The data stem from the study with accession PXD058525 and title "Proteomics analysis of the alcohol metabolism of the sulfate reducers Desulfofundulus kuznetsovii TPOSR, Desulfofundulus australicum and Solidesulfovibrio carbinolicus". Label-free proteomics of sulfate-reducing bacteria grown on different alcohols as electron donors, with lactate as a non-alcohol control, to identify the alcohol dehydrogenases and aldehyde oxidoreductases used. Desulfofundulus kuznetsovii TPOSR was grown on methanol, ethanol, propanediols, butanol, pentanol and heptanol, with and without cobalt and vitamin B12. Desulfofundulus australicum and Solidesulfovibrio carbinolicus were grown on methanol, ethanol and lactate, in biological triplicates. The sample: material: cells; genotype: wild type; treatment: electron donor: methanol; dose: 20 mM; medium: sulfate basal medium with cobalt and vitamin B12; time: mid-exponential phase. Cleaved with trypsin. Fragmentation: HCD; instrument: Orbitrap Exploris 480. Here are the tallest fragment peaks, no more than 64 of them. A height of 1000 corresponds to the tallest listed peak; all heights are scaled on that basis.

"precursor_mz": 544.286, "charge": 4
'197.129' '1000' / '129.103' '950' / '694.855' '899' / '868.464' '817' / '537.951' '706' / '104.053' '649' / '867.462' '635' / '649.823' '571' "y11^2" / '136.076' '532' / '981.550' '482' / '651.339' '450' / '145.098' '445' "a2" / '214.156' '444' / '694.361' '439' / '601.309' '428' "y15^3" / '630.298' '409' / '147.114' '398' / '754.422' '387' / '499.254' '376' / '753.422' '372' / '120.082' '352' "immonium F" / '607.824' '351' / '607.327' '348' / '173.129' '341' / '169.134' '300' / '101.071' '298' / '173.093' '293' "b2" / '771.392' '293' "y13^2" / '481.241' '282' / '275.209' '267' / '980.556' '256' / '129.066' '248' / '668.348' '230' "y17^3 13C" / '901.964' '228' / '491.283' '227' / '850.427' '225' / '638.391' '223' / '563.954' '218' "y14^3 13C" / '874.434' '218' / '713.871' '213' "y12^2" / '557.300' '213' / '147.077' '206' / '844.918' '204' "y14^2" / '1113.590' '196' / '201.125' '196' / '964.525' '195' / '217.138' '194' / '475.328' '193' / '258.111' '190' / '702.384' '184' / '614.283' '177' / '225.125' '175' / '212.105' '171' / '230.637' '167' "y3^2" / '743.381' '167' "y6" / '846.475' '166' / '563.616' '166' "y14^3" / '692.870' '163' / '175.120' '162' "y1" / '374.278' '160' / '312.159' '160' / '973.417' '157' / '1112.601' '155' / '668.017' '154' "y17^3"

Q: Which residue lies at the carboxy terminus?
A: Arginine, written R.

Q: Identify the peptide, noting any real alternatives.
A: TASILFDKPEETVAPDERR
Conf.: firm, 99%

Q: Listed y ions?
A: y1, y3, y6, y11, y12, y13, y14, y15 and y17.

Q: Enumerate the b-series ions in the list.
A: b2.

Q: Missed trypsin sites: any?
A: The peptide has 1, after R18.